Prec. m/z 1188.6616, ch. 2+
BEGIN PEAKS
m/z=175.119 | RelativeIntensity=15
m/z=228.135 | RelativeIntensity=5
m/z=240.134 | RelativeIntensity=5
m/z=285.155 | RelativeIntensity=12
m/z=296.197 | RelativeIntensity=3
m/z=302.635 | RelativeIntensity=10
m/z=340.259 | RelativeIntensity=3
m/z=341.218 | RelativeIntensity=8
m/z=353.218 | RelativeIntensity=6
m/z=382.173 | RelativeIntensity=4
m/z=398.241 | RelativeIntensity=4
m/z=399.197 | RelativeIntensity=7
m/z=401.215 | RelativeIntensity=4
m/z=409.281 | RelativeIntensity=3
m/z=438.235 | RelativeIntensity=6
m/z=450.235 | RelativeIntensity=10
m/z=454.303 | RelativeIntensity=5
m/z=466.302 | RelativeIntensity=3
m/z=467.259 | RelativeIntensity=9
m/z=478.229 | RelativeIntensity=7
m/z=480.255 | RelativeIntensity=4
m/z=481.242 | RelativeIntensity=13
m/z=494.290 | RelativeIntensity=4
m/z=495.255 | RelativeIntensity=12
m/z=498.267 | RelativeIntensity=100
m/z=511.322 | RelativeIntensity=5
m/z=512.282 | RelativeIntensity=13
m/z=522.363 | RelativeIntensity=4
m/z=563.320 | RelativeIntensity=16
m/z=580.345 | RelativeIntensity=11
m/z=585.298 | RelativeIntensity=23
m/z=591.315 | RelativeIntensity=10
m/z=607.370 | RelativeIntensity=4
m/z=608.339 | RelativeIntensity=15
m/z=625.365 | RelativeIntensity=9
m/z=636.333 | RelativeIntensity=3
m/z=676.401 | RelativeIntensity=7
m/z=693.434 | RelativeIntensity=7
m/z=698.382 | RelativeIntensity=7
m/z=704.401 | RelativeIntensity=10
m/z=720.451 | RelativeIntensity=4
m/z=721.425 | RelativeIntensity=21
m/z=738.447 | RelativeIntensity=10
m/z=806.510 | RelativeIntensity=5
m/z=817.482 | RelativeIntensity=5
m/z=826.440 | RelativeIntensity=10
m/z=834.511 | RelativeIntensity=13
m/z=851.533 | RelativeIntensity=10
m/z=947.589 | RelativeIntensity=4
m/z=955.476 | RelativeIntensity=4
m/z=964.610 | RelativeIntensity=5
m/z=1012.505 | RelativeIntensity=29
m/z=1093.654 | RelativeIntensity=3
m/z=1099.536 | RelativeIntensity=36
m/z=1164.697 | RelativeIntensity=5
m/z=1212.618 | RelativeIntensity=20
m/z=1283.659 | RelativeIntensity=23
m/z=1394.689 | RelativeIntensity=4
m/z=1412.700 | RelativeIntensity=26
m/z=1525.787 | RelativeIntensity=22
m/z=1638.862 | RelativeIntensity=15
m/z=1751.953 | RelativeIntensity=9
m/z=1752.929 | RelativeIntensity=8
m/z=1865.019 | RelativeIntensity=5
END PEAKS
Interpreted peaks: 175.12 = y1, 401.22 = y3, 498.27 = y4, 585.30 = y5, 698.38 = y6, 826.44 = y7, 955.48 = y8, 1012.51 = y9, 1099.54 = y10, 1212.62 = y11, 1283.66 = y12, 1412.70 = y13, 1525.79 = y14, 1638.86 = y15, 1751.95 = y16, 1865.02 = y17, 285.16 = b3, 399.20 = b4, 512.28 = b5, 625.37 = b6, 738.45 = b7, 851.53 = b8, 964.61 = b9, 1093.65 = b10, 1164.70 = b11, 480.26 = y4-H2O, 481.24 = y4-NH3, 1394.69 = y13-H2O, 382.17 = b4-NH3, 495.26 = b5-NH3, 608.34 = b6-NH3, 721.43 = b7-NH3, 834.51 = b8-NH3, 947.59 = b9-NH3, 228.14 = internal-LN, 340.26 = internal-LLL, 341.22 = internal-LNL, 398.24 = internal-GLNL, 454.30 = internal-LNLL
Peptide: NGLNLLLLLEAISGEQLSPPER (firm)
Mods: none; Formula: C105H178N28O34; Monoisotopic mass: 2375.3060 Da; Precursor mass error: +1.1 ppm; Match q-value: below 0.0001; Taxon: Echinococcus multilocularis; Residues the ladder does not order: N1-L3, P20-E21

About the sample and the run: Species: Echinococcus multilocularis. The proteins underwent trypsin digestion. MS2 fragmentation method: HCD.